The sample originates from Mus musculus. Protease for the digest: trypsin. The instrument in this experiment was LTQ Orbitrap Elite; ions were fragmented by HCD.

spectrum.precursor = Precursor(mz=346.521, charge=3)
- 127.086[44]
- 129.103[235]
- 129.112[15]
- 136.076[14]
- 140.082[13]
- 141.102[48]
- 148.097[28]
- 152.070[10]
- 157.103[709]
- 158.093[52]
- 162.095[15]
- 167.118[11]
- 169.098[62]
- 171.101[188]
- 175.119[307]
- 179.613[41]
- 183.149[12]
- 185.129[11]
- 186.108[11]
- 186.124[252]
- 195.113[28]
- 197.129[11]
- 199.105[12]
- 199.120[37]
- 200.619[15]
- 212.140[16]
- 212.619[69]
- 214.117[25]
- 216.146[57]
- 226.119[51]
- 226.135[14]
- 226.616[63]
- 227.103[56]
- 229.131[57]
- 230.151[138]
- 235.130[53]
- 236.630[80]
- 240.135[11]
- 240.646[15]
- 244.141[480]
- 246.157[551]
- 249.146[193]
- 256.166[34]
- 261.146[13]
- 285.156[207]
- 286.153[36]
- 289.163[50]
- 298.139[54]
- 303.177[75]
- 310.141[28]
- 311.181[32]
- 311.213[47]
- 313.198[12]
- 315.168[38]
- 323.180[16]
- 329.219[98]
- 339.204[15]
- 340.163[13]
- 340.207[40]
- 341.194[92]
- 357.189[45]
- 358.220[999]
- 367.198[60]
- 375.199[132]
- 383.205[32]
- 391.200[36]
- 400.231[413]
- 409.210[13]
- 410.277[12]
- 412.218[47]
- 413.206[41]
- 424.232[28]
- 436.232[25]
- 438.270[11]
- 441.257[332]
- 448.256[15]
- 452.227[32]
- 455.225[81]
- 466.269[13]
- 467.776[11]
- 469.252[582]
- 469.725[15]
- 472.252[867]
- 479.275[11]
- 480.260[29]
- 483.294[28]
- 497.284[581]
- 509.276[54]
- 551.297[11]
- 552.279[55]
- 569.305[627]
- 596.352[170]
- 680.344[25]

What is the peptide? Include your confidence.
{"RSPQPPEAR": 0.99}

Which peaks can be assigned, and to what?
  129.11 a(1)
  158.09 y(1)-NH3
  162.10 b(3)-H2O 2+
  167.12 int. PP-CO
  171.10 b(3) 2+
  175.12 y(1)
  195.11 int. PP
  216.15 a(2)
  226.12 int. PQ
  226.62 b(4)-NH3 2+
  227.10 int. PE
  229.13 y(2)-NH3
  235.13 b(4) 2+
  236.63 y(4) 2+
  244.14 b(2)
  246.16 y(2)
  285.16 y(5) 2+
  298.14 int. PEA
  313.20 a(3)
  323.18 b(3)-H2O
  341.19 b(3)
  357.19 y(3)-H2O
  375.20 y(3)
  441.26 a(4)
  452.23 b(4)-NH3
  455.23 y(4)-NH3
  469.25 b(4)
  472.25 y(4)
  551.30 y(5)-H2O
  552.28 y(5)-NH3
  569.31 y(5)
  680.34 y(6)-NH3

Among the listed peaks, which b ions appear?
b2, b3 and b4.

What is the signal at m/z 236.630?
m/z 236.630 represents y(4) 2+, namely the last 4 residues (PEAR), charge 2+.

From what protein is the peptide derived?
Insulin-like 3 (Insl3, O09107), residues 17 to 25.

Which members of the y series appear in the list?
y1, y2, y3, y4 and y5.